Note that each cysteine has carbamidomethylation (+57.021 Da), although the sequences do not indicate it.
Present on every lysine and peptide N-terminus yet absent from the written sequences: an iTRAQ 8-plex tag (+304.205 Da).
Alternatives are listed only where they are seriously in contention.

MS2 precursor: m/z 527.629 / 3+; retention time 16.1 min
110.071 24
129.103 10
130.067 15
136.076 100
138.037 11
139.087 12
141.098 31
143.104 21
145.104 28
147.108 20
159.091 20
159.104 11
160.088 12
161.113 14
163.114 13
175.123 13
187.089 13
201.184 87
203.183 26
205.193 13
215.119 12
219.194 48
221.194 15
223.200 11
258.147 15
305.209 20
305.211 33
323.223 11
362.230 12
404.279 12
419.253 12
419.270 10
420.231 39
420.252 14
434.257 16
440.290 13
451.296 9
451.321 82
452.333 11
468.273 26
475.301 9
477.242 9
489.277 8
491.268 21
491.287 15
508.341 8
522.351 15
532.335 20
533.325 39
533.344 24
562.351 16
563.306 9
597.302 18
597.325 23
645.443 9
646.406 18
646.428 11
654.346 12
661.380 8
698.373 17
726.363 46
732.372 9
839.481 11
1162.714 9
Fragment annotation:
mz,ion
451.321,y(1) +K
468.273,b(1) +Y
597.325,b(2) +E
726.363,b(3) +E
562.351,y(2)-NH3
698.373,a(3)
136.076,Y immonium
305.211,whole tag
Call: YEELYQK (confidence 0.90)
Mods: only the fixed ones; Elemental formula: C59[13C]14H113N15[15N]2O21; Bond coverage: 4 of 6; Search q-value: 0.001; Precursor neutral mass: 1579.865 Da

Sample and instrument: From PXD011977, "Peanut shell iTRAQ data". The sample was taken from Arachis hypogaea. Recorded for this sample: run type: fraction series; material: shell; extract: high-pH reversed-phase peptide fraction; itraq channels: mixed treatment conditions. Proteins were digested with trypsin. The peptides were measured on TripleTOF 5600.